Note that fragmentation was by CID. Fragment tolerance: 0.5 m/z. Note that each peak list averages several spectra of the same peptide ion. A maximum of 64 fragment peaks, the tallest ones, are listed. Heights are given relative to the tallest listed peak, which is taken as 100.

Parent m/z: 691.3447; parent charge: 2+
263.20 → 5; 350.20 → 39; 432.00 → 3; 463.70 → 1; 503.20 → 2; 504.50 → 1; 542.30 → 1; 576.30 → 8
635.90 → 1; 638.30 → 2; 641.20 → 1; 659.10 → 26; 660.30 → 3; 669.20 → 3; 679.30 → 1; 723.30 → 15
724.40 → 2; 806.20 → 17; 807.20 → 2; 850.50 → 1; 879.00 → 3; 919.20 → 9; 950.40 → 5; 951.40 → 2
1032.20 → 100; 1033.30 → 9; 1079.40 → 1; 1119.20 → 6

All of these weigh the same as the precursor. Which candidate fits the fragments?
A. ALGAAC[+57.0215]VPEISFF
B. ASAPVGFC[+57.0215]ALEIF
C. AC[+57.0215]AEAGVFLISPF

Choice C, AC[+57.0215]AEAGVFLISPF.

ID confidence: near certain, 99%
Fragment annotation:
y2	263.20
y3	350.20
b4	432.00
y5	576.30
b7	659.10
y6	723.30
y6 isotope	724.40
b8	806.20
b8 isotope	807.20
b9	919.20
y9	950.40
y9 isotope	951.40
b10	1032.20
b10 isotope	1033.30
b11	1119.20